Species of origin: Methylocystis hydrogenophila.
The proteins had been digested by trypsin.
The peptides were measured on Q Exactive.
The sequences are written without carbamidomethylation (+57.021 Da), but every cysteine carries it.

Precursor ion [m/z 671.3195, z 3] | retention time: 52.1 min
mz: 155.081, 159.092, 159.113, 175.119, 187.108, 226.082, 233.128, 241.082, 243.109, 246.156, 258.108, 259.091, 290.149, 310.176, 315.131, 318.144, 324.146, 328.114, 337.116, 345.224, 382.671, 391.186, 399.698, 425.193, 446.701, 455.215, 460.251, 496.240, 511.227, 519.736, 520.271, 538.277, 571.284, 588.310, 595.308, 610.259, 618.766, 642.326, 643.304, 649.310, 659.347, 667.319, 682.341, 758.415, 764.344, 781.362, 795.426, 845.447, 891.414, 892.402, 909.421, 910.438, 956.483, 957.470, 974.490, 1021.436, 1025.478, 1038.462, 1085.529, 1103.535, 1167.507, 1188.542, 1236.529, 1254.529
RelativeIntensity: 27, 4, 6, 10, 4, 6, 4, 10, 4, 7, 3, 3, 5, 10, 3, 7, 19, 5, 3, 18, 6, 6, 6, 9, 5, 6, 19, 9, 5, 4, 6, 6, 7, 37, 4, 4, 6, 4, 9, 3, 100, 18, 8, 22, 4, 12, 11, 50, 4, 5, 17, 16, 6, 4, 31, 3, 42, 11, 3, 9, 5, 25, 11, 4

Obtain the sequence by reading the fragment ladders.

The precursor at m/z 671.3195, charge 3+, has a neutral mass of 2010.937 Da.

From a start of water plus a proton (19.018), the y ions read from the C-terminal end:
y1 175.119: +156.101 = R
y2 246.156: +71.037 = A
y3 345.224: +99.068 = V
y4 460.251: +115.027 = D
y5 588.310: +128.059 = Q
y6 659.347: +71.037 = A
y7 758.415: +99.068 = V
y8 845.447: +87.032 = S
y9 974.490: +129.043 = E
y10 1103.535: +129.045 = E
Difference between MH+ and the last y ion: 908.41 = an unresolved gap

We read the b series from the N-terminus, starting from a proton (1.007):
b2 324.146: +323.139 = a gap, perhaps H + W
b3 425.193: +101.047 = T
b4 538.277: +113.084 = L/I
b5 667.319: +129.042 = E
b6 781.362: +114.043 = N
b7 909.421: +128.059 = Q
b8 1038.462: +129.041 = E
b9 1167.507: +129.045 = E
b10 1254.529: +87.022 = S

Together the steps give [323.139 Da]TLENQEESVAQDVAR, with each open stretch written as its mass. Read L as L or I.

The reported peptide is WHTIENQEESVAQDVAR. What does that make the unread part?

323.139 = WH (calculated 323.138)
Peptide mass: 2010.940 Da (calculated).

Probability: 98%
Peak labels: 175.119 [y1], 246.156 [y2], 345.224 [y3], 460.251 [y4], 588.310 [y5], 659.347 [y6], 758.415 [y7], 845.447 [y8], 974.490 [y9], 1103.535 [y10], 324.146 [b2], 425.193 [b3], 538.277 [b4], 667.319 [b5], 781.362 [b6], 391.186 [b6(2+)], 909.421 [b7], 455.215 [b7(2+)], 1038.462 [b8], 519.736 [b8(2+)], 1167.507 [b9], 1254.529 [b10], 571.284 [y5-NH3], 642.326 [y6-NH3], 956.483 [y9-H2O], 957.470 [y9-NH3], 1085.529 [y10-H2O], 520.271 [b4-H2O], 649.310 [b5-H2O], 382.671 [b6-NH3(2+)], 891.414 [b7-H2O], 892.402 [b7-NH3], 446.701 [b7-NH3(2+)], 1021.436 [b8-NH3], 511.227 [b8-NH3(2+)], 1236.529 [b10-H2O], 618.766 [b10-H2O(2+)], 159.113 [SV-CO internal], 187.108 [SV internal], 241.082 [EE-H2O internal], 243.109 [NQ internal], 258.108 [QE internal], 259.091 [EE internal], 315.131 [AQD internal], 159.092 [imm W]
Apparently also in the isolation window: GPYDDLSVGEYK (2+), giving 155.081 [b2], 310.176 [y2], 318.144 [b3], 496.240 [y4], 595.308 [y5], 682.341 [y6], 795.426 [y7], 1025.478 [y9], 1188.542 [y10]